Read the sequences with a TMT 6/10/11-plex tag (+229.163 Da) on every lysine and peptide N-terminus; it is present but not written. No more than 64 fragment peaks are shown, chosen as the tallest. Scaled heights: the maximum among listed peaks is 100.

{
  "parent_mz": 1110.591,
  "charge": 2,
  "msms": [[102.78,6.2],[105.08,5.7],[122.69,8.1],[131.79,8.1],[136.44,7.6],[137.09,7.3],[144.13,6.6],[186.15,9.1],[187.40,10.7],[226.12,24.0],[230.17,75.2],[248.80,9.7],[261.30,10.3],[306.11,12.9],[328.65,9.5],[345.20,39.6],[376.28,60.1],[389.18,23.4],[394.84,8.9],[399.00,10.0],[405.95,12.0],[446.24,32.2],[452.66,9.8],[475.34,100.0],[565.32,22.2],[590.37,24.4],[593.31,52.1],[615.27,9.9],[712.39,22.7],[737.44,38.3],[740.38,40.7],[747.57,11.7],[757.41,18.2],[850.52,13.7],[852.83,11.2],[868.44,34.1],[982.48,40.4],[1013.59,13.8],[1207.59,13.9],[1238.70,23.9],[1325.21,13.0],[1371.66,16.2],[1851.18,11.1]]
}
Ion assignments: y1 376.28, y2 475.34, y3 590.37, y4 737.44, y5 850.52, y6 1013.59, y8 1238.70, b1 345.20, b2 446.24, b3 593.31, b4 740.38, b5 868.44, b6 982.48, b8 1207.59, a3 565.32, a4 712.39, internal PQ 226.12, internal PQY 389.18, intact tag 230.17
Candidate peptides:
  DTFFQNPQYIFDVK	almost certain
Mods: only the fixed ones
Theoretical neutral mass: 2219.1669 Da
Explained intensity: 74%
Cleavages seen: 12 of 13
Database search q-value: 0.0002
Organism: Canis lupus
Observed mass: 2219.167 Da
Order not fixed by the main ion series: P7-Q8

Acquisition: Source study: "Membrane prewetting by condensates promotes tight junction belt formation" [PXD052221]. In terms of species, the sample is from Canis lupus familiaris. Sample details: strain: MDCK-II. Digestion of the proteins employed trypsin. Acquired on Orbitrap Fusion Lumos.